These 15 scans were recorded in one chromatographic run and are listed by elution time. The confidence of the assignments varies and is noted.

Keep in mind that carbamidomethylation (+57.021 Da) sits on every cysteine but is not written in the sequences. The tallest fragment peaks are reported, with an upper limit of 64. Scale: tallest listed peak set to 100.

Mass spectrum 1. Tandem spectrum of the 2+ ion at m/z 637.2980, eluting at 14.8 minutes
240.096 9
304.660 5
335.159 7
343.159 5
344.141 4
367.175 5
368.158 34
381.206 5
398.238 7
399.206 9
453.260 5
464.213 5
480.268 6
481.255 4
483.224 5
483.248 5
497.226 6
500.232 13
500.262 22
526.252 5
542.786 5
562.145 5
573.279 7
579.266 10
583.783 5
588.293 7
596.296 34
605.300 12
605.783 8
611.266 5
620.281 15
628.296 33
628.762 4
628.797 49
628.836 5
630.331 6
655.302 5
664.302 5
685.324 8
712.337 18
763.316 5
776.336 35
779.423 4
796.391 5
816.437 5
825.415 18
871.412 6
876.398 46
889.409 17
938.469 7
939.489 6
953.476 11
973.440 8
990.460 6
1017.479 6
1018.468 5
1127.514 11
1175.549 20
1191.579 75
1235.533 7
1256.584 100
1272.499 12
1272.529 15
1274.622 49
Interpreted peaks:
ion	m/z
y3	399.206
y4	500.262
y6	776.336
y7	889.409
y8	1017.479
y9 2+	573.279
y3-H2O	381.206
y4-NH3	483.224
y6-CH4SO	712.337
y7-H2O	871.412
y8-CH4SO	953.476
y8-H2O 2+	500.232
y9-H2O	1127.514
b2-NH3	240.096
b3-H2O	367.175
b3-NH3	368.158
parent-CH4SO 2+	605.300
parent-H2O 2+	628.296
parent-NH3 2+	628.797
ID: QQQLM(ox)ETSHR (99%)
Explained intensity: 35%
Protein match: Beta-galactosidase (lacZ, Q8X685)
Measured neutral mass: 1272.581 Da

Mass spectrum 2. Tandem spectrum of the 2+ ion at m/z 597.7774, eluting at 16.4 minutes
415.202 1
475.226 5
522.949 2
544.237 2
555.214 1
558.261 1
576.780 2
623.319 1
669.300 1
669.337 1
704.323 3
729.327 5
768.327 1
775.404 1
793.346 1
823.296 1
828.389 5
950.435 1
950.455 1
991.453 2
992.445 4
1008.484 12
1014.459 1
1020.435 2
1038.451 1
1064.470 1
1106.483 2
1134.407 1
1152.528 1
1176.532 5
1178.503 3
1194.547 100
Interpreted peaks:
ion	m/z
y4	475.226
y8	1008.484
b9	1020.435
y6-NH3	729.327
y7-NH3	828.389
y8-NH3	991.453
y9-NH3	1106.483
a9	992.445
parent	1194.547
ID: ADYVRDGNER (90%)
Explained intensity: 79%
Protein match: Dihydroorotase (pyrC, Q8X8N8)
Measured neutral mass: 1193.540 Da

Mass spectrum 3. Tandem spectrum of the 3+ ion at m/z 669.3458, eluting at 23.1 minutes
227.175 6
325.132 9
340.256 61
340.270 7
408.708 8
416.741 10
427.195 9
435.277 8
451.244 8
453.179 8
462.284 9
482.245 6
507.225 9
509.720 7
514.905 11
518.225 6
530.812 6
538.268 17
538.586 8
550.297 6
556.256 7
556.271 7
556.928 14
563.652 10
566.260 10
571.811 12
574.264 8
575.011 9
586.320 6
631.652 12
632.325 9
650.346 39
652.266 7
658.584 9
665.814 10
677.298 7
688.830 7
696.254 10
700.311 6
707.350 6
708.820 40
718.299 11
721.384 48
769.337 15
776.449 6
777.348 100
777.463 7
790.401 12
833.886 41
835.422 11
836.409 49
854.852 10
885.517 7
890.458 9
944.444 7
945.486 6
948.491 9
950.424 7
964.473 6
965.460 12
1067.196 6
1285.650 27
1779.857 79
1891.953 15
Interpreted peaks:
ion	m/z
y6	650.346
y7	721.384
y8	836.409
y9	964.473
y13 2+	708.820
y14 2+	777.348
y15 2+	833.886
y16	1779.857
y17 3+	631.652
b2	227.175
b3	340.256
b11	1285.650
y13-NH3 2+	700.311
ID: ILILHADHEQN(deam)ASTSTVR (90%)
Explained intensity: 53%
Protein match: Citrate synthase (gltA, P0ABH7)
Measured neutral mass: 2005.016 Da

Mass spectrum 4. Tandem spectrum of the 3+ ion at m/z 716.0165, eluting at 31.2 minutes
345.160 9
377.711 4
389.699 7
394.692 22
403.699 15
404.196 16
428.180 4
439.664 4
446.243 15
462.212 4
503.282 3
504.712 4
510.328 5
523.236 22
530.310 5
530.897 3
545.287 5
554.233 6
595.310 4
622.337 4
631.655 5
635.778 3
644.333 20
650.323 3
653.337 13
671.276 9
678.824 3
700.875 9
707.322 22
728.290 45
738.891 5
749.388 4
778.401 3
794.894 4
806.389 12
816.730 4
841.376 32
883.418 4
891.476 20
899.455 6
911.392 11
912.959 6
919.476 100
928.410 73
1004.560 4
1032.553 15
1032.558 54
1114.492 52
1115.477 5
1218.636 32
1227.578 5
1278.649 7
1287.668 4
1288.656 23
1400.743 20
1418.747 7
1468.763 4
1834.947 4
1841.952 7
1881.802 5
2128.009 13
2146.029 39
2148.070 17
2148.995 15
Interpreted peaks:
ion	m/z
y7	671.276
y8	728.290
y9	841.376
y10	928.410
y11	1114.492
y12	1227.578
b4	523.236
b6	707.322
b7	806.389
b7 2+	403.699
b8	919.476
b9	1032.558
b10	1218.636
b11 2+	653.337
b12	1418.747
y10-NH3	911.392
b6-H2O 2+	345.160
b7-H2O 2+	394.692
b11-H2O	1287.668
b11-H2O 2+	644.333
b12-H2O	1400.743
b12-H2O 2+	700.875
a8	891.476
a9	1004.560
parent	2146.029
internal-PSVII	510.328
b7 2+ isotope	404.196
ID: DRNHPSVIIWSLGNESGHGA (90%)
Explained intensity: 74%
Protein match: Beta-galactosidase (lacZ, Q8X685)
Measured neutral mass: 2145.028 Da

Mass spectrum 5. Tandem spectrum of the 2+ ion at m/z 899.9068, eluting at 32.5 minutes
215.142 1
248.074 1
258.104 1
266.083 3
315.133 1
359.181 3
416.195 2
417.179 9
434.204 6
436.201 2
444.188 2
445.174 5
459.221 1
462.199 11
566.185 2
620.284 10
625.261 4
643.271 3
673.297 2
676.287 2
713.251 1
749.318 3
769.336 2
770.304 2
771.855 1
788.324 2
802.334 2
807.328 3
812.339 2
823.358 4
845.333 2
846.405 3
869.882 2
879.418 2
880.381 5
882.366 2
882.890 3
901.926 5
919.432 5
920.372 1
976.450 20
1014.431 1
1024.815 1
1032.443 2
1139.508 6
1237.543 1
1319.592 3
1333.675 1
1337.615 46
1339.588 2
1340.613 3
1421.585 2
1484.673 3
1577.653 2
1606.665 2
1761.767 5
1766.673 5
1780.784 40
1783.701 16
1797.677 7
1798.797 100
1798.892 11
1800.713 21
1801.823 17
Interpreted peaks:
ion	m/z
y6	620.284
y7	749.318
y9	919.432
y10	976.450
y11	1139.508
y13	1337.615
y14	1484.673
b2	258.104
b3	315.133
b4	462.199
b7	823.358
b8	880.381
y13-H2O	1319.592
b4-H2O	444.188
b4-NH3	445.174
b6-NH3	643.271
b9-NH3	920.372
b16-H2O	1606.665
a4	434.204
parent	1798.797
ID: QEGFPTYGGLEGGAMER (99%)
Explained intensity: 54%
Protein match: Tryptophanase (tnaA, Q8XB34)
Measured neutral mass: 1797.799 Da

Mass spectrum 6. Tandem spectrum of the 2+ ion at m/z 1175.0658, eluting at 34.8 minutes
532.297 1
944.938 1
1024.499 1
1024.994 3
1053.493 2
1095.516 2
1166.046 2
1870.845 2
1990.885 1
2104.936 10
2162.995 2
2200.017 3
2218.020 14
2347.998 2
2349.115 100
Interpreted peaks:
ion	m/z
y5	532.297
y20 2+	1024.499
b19 2+	944.938
b21	2104.936
b22	2218.020
b19-H2O	1870.845
b22-H2O	2200.017
parent-H2O 2+	1166.046
parent	2349.115
ID: SVDPSRPVQYEGGGADTTATDII (90%)
Explained intensity: 92%
Protein match: Beta-galactosidase (lacZ, P00722)
Measured neutral mass: 2348.117 Da

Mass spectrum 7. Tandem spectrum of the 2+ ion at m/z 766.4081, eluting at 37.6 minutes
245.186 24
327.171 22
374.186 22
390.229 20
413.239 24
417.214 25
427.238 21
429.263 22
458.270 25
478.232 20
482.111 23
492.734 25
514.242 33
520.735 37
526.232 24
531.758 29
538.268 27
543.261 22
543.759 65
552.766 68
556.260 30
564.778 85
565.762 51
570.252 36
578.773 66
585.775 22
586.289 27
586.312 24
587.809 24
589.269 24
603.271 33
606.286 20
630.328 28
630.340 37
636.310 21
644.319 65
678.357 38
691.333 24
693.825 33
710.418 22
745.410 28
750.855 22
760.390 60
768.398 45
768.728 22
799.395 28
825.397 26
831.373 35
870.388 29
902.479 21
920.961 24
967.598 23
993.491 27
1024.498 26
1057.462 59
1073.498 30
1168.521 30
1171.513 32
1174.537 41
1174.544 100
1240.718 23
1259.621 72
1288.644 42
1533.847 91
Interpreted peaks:
ion	m/z
y2	245.186
b11	1174.544
b12 2+	644.319
b7-NH3	831.373
b9-H2O 2+	492.734
b10-H2O 2+	543.261
b11-H2O 2+	578.773
ID: YGVERQDGPTALIL (30%)
Measured neutral mass: 1530.802 Da

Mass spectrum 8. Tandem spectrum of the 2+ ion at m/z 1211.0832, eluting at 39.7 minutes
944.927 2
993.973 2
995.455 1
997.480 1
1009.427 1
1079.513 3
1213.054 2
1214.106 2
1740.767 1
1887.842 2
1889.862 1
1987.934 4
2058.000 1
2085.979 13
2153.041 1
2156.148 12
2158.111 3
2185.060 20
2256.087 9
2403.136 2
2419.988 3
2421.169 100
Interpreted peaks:
ion	m/z
b8	997.480
b15	1740.767
b16	1887.842
b17 2+	993.973
b18	2085.979
b19	2185.060
b20	2256.087
parent	2421.169
ID: ITCHTQQKEALEDADFVVVAF (90%)
Explained intensity: 79%
Protein match: Alpha-galactosidase (melA, P06720)
Measured neutral mass: 2420.152 Da

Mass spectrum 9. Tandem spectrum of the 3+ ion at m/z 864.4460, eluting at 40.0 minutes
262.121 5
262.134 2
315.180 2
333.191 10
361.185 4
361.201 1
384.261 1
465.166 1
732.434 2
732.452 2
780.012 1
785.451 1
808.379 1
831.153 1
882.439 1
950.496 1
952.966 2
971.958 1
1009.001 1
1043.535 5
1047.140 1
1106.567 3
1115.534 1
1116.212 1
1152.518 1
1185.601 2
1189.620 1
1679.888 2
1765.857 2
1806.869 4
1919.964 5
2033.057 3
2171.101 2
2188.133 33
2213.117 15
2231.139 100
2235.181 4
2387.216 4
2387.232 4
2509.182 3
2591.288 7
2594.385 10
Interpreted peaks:
ion	m/z
y17	1806.869
y18	1919.964
y19	2033.057
y21	2231.139
y23	2387.232
b3	262.121
b4	361.185
b8	785.451
y4-H2O	384.261
y21-H2O	2213.117
y23-NH3 2+	1185.601
a4	333.191
ID: GFGVPTLIAVHPENDPK(carb)GEGMAIAK (35%)
Measured neutral mass: 2590.316 Da

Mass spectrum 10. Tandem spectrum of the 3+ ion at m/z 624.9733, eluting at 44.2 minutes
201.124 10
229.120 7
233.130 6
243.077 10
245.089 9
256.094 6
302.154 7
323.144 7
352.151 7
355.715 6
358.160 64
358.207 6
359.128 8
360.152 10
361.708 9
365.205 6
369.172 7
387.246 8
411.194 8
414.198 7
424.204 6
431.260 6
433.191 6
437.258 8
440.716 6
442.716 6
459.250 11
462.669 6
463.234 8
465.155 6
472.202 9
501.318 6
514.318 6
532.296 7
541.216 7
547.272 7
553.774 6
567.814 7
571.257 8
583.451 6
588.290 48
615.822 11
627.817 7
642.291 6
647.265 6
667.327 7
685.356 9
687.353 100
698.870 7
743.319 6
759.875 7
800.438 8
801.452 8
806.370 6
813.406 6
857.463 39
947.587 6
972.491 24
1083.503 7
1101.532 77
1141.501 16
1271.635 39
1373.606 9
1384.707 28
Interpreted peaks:
ion	m/z
y3	459.250
y4	588.290
y5	687.353
y6	800.438
y7	857.463
y8	972.491
y9	1101.532
y11	1271.635
y12	1384.707
b2	229.120
b3	358.160
y4-NH3	571.257
y9-H2O	1083.503
y11-NH3 2+	627.817
a2	201.124
internal-MIG	302.154
ID: DIEMIGIEDGIVEFHR (99%)
Explained intensity: 58%
Protein match: Metal-binding protein ZinT (zinT, P76344)
Measured neutral mass: 1871.898 Da

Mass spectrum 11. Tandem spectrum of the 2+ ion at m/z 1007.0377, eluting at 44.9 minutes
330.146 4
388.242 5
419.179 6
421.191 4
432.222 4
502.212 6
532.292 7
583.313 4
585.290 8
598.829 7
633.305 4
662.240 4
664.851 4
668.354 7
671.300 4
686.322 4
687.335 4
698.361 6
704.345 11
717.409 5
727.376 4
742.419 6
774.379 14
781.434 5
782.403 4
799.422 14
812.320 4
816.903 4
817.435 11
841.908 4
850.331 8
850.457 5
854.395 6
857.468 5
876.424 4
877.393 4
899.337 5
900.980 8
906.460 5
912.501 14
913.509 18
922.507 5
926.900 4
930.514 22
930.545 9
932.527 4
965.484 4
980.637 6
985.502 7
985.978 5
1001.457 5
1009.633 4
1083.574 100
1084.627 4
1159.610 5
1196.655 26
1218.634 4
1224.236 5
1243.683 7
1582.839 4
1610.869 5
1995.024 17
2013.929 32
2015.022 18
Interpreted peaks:
ion	m/z
y3	432.222
y6	774.379
y9	1083.574
y10	1196.655
y10 2+	598.829
y14	1610.869
b6	633.305
b7	704.345
b8	817.435
b9	930.514
b7-H2O	686.322
b8-H2O	799.422
b9-H2O	912.501
internal-TSTE	419.179
ID: TITSTEALLPVLDQVREQ (90%)
Explained intensity: 43%
Protein match: HTH-type transcriptional regulator KdgR (kdgR, P76268)
Measured neutral mass: 2012.061 Da

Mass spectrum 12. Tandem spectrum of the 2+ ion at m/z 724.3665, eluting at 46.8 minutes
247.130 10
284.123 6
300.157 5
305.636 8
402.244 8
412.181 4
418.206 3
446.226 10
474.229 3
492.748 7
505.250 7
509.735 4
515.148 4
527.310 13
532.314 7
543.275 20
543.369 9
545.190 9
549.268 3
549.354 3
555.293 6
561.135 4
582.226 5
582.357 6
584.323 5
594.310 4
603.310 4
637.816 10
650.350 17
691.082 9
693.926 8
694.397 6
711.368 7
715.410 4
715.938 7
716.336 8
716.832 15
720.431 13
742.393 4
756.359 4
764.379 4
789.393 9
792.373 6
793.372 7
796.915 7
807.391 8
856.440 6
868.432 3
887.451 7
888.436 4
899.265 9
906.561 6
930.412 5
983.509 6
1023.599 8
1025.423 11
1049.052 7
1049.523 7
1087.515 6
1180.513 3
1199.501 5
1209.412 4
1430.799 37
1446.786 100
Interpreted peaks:
ion	m/z
y2	247.130
y4	446.226
y5	543.275
b7	792.373
y3-H2O	300.157
b8-H2O	887.451
a7	764.379
ID: VGTYEELIPQADL (85%)
Explained intensity: 11%
Protein match: Ketol-acid reductoisomerase (NADP(+)) (ilvC, P58256)
Measured neutral mass: 1446.718 Da

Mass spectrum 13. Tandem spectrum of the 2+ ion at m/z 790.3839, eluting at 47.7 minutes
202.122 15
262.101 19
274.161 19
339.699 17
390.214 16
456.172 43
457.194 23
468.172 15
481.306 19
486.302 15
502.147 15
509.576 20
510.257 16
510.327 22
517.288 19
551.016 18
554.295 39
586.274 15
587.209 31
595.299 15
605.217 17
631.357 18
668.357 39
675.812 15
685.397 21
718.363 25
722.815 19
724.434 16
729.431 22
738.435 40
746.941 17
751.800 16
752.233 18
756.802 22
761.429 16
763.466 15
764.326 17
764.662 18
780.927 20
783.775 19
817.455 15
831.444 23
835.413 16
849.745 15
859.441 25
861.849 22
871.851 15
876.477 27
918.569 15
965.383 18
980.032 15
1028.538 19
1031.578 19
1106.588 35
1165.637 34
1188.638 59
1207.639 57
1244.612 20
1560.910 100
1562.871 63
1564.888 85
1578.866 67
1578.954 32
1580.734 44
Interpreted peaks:
ion	m/z
y7	876.477
y9	1106.588
y10	1207.639
y11 2+	668.357
b5	605.217
y7-NH3	859.441
b4-H2O	456.172
b5-H2O	587.209
ID: DEQTMVQDILLM(ox)K (70%)
Measured neutral mass: 1578.753 Da

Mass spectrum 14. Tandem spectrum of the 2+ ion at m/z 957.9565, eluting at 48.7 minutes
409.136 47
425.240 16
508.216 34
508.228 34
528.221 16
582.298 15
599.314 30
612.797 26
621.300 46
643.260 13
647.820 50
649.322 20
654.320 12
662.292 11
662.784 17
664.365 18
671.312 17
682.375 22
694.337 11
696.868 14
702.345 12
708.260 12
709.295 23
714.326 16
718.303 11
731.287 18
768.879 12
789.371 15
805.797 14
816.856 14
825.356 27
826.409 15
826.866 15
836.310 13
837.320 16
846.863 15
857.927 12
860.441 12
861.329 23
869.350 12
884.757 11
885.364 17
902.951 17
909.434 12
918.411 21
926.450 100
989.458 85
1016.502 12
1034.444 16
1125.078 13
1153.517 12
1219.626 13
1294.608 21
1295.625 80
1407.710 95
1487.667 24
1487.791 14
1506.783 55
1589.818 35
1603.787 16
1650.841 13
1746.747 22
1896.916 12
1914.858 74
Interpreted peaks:
ion	m/z
y3	409.136
y4	508.216
y5	621.300
y9	989.458
b8	926.450
b12	1294.608
b13	1407.710
b14	1506.783
b8-NH3	909.434
b15-H2O	1589.818
internal-PQACW	643.260
ID: LVAPQACWPEAALVTEC (70%)
Measured neutral mass: 1913.898 Da

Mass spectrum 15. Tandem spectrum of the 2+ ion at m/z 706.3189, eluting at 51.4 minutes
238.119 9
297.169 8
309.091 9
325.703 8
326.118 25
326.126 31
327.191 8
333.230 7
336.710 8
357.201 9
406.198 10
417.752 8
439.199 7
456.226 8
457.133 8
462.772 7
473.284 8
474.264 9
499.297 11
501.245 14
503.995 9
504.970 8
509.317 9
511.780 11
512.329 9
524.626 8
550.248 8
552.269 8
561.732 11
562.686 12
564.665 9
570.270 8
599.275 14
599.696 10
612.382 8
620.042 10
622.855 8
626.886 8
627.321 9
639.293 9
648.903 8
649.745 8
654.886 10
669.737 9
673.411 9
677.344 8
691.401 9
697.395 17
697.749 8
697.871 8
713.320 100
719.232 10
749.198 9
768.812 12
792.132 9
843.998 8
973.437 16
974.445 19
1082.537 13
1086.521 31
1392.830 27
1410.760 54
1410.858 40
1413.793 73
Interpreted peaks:
ion	m/z
y2	326.118
y3	439.199
b6	599.275
b7	713.320
b9	973.437
b10	1086.521
b9 isotope	974.445
ID: FPDPAANPYLCF (70%)
Measured neutral mass: 1410.623 Da

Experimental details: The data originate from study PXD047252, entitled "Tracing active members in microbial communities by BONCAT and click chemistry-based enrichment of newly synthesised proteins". Species in the dataset: Saccharomyces cerevisiae and Escherichia coli str. K-12 substr. W3110. Ball-mill lysis, acetone or methanol/chloroform protein extraction, click-chemistry biotin tagging, enrichment on amino acid-blocked streptavidin beads with DTT elution, FASP tryptic digestion; nanoLC timsTOF Pro in PASEF mode. Sample conditions: extract: newly synthesised protein eluate (amino acid-blocked streptavidin beads). The proteins were cleaved with trypsin. Measurements were performed with Bruker Daltonics timsTOF series as the instrument.